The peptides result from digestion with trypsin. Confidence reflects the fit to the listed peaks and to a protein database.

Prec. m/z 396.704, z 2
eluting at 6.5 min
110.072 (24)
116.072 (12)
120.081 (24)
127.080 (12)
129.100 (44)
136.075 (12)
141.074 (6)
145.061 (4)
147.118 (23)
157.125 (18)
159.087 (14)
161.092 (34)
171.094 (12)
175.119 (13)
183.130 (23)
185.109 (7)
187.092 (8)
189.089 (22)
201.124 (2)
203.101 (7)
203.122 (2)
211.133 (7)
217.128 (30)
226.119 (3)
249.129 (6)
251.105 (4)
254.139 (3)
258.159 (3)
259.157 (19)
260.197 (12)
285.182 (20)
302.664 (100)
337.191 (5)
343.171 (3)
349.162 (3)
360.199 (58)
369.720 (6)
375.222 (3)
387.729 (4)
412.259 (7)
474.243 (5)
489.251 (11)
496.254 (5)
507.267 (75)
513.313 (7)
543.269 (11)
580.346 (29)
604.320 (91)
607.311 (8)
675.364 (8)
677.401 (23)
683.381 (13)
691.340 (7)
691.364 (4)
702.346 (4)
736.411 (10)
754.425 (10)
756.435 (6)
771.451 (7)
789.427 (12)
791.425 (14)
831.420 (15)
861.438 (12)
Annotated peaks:
- 175.119: y1 +R
- 360.199: y4 +GGA
- 507.267: y5 +F
- 254.139: y5 2+
- 604.320: y6 +P
- 302.664: y6 2+
- 189.089: b2 +TS
- 343.171: y4-NH3
- 161.092: a2
- 120.081: imm(F)
Proposed sequence: TSPFGGAR (confident, 99%)
Modified residues: none
Formula: C34H53N11O11
Calculated mass: 791.3926 Da
Bonds covered: 4 of 7
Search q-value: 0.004